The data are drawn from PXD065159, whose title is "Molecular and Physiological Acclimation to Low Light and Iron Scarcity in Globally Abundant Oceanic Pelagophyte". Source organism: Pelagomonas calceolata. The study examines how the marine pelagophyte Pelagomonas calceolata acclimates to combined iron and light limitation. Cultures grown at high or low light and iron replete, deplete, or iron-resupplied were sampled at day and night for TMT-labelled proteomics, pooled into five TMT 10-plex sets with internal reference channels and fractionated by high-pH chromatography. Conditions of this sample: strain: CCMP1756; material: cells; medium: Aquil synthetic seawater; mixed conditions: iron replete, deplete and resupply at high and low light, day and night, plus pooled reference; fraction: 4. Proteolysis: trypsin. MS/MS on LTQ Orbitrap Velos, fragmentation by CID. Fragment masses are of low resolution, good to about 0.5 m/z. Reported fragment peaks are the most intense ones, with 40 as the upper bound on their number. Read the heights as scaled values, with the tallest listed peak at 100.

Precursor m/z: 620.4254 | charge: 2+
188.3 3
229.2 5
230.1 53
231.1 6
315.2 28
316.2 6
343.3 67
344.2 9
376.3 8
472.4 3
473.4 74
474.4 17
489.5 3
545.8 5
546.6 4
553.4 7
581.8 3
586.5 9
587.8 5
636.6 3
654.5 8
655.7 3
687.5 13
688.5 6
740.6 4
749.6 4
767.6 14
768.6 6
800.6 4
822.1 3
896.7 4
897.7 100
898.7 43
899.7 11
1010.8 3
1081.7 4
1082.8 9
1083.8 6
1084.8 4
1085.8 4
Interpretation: [TMT6plex]-LPITLPK[TMT6plex]
Assignment confidence: 0.99
Formula: C54[13C]8H108N10[15N]2O13 | Calculated monoisotopic mass: 1238.8368 Da | Precursor error: -0.4 ppm | Matched intensity: 72% | Backbone bonds with an ion: 6 of 6 | From protein: Large ribosomal subunit protein uL6 alpha-beta domain-containing protein (PCAL00307_LOCUS19091, A0A7S4A517) | Species: Pelagomonas calceolata
Assignments: 376.3: y1, 473.4: y2, 586.5: y3, 687.5: y4, 800.6: y5, 897.7: y6, 343.3: b1, 553.4: b3, 654.5: b4, 767.6: b5, 636.6: b4-H2O, 749.6: b5-H2O, 315.2: a1, 474.4: y2 iso1, 655.7: b4 iso1, 688.5: y4 iso1, 768.6: b5 iso1, 898.7: y6 iso1